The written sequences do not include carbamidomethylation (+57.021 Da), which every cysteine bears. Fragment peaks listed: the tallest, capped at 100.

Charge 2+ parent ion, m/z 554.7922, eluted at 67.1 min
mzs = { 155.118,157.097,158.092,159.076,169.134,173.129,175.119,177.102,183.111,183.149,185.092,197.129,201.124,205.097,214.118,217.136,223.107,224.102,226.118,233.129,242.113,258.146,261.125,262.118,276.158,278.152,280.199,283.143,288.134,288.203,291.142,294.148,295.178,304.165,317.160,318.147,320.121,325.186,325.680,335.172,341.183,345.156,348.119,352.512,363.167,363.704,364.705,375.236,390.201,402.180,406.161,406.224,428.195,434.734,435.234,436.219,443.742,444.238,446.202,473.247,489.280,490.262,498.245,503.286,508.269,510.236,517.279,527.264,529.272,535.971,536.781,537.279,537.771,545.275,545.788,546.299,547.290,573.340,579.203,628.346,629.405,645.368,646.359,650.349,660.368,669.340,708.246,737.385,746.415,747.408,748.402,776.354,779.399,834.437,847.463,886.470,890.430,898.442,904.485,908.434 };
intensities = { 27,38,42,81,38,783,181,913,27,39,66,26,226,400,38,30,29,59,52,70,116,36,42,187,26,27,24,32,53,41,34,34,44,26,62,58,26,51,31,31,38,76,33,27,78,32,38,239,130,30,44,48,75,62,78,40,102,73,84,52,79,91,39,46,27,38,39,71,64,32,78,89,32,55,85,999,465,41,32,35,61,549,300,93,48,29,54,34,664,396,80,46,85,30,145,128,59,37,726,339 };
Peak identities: {"y5+": 546.299, "a2+": 177.102, "int(TV-CO)": 173.129, "y9+": 904.485, "y7+": 746.415, "y6+": 645.368, "b2+": 205.097, "y3+": 375.236, "int(TV)": 201.124, "b3+": 262.118, "y1+": 175.119, "y8+": 847.463, "y9-H2O+": 886.470, "y9-H2O++": 443.742, "precursor-H2O++": 545.788, "b5-H2O+": 446.202, "int(GT)": 159.076, "y4+": 489.280, "b4+": 363.167, "b4-H2O+": 345.156, "y9-NH3++": 444.238, "y5-NH3+": 529.272, "b6-H2O+": 545.275, "y1-NH3+": 158.092, "y2+": 288.203, "y10-H2O++": 517.279, "y7-H2O++": 364.705, "int(VG)": 157.097, "int(TVG)": 258.146, "y6-NH3+": 628.346, "a4+": 335.172, "int(TV-H2O)": 183.111}
Interpretation: GFGTTVGNSLR
Estimated confidence: 99%
PTMs: none
Theoretical neutral mass: 1107.5673 Da
Precursor error: +2.3 ppm
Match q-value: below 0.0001
Species: Aquifex aeolicus
Neutral mass: 1107.570 Da

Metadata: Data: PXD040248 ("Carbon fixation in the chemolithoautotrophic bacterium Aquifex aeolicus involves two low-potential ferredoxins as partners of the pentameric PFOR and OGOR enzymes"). Organism: Aquifex aeolicus. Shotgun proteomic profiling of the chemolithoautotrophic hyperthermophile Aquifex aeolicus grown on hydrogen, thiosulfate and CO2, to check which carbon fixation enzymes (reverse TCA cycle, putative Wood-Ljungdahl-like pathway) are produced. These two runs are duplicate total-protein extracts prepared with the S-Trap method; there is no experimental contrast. Sample details: strain: VF5; material: cells; medium: SME mineral medium with thiosulfate under H2/CO2; time: late exponential phase; extract: total protein extract (5% SDS), S-Trap digestion. The proteins had been digested by trypsin. Instrument used: Q Exactive. Fragmentation used: HCD.